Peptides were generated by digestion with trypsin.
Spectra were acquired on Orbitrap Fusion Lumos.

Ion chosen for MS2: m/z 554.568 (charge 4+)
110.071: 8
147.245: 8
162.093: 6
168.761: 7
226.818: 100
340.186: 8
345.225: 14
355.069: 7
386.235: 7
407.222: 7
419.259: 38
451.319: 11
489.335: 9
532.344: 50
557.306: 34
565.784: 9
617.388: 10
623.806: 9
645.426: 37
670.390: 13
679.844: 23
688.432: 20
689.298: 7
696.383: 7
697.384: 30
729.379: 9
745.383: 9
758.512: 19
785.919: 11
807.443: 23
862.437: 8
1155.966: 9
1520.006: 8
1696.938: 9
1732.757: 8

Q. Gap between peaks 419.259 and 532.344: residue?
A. Difference 113.085, in line with leucine or isoleucine (L/I) (residue mass 113.084).

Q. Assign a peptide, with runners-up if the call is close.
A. [+304.2071]-NLLLVLDEGHHLPDVAR
Confidence: 0.99
Next best: nothing close

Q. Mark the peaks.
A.
y3 345.225
y5 557.306
y6 670.390
y7 807.443
y10^2+ 565.784
y12^2+ 679.844
y13^2+ 729.379
y14^2+ 785.919
b1 419.259
b2 532.344
b3 645.426
b4 758.512
imm. H 110.071

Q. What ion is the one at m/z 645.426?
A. Peak m/z 645.426 -> b3: the first 3 residues (NLL), charge 1+.

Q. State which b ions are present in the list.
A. b1, b2, b3 and b4.